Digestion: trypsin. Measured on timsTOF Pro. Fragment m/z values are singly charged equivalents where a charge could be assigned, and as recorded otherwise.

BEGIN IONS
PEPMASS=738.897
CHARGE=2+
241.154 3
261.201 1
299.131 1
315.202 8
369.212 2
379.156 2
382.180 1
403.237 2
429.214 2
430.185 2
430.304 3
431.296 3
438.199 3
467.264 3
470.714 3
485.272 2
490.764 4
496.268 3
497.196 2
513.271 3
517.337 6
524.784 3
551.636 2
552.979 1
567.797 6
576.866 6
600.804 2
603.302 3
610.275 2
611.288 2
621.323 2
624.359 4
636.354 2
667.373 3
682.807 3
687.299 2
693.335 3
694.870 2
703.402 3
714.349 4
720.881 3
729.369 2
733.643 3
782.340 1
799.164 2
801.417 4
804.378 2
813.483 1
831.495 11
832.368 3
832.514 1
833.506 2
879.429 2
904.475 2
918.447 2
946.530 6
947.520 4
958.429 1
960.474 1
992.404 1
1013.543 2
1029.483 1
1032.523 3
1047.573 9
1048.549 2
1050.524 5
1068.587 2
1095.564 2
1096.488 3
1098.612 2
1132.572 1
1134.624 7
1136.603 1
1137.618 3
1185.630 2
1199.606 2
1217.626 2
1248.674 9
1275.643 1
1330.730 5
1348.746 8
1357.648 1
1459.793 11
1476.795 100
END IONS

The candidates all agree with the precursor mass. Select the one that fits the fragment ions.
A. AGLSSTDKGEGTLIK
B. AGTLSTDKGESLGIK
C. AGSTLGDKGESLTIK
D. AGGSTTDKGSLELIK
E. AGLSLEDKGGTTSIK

AGTLSTDKGESLGIK, choice B.

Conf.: 0.99
Identified fragments: precursor = 1476.795 | y8 = 831.495 | y10 = 1047.573 | y13 = 1348.746 | y11 = 1134.624 | y9 = 946.530 | y11++ = 567.797 | y5 = 517.337 | y13-H2O = 1330.730 | y12++ = 624.359 | y7 = 703.402 | y4 = 430.304 | b6-H2O = 513.271 | y14-NH3++ = 694.870 | b13-NH3++ = 600.804 | b13 = 1217.626 | b13-H2O = 1199.606 | y8-H2O = 813.483 | b10 = 960.474 | b11-H2O = 1029.483